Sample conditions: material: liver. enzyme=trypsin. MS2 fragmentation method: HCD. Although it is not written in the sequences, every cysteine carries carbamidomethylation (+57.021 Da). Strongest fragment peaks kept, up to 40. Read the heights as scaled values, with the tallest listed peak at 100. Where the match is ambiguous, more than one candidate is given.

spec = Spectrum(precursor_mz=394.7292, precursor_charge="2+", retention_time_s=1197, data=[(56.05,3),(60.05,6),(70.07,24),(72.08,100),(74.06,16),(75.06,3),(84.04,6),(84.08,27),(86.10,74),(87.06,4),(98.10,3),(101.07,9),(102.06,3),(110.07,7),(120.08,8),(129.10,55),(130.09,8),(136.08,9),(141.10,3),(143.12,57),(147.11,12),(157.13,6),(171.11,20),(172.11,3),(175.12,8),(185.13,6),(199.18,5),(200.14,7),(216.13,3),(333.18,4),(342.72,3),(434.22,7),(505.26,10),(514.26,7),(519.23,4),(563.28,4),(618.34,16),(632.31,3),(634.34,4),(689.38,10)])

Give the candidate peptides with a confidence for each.
VALATGEK (very strong)

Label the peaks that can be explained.
ion	m/z
imm. V	72.08
imm. T	74.06
imm. E-H2O	84.04
imm. K-NH3	84.08
imm. L/I	86.10
imm. E	102.06
y_1-H2O	129.10
y_1-NH3	130.09
a_2	143.12
y_1	147.11
int. AL-CO	157.13
b_2	171.11
int. AL	185.13
y_3	333.18
y_4	434.22
y_5	505.26
y_6	618.34
y_7	689.38

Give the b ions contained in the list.
b2.

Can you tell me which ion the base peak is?
Ion imm. V is the peak at m/z 72.08: the immonium ion of valine.

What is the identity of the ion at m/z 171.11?
That's b_2 at m/z 171.11, in other words the first 2 residues (VA), charge 1+.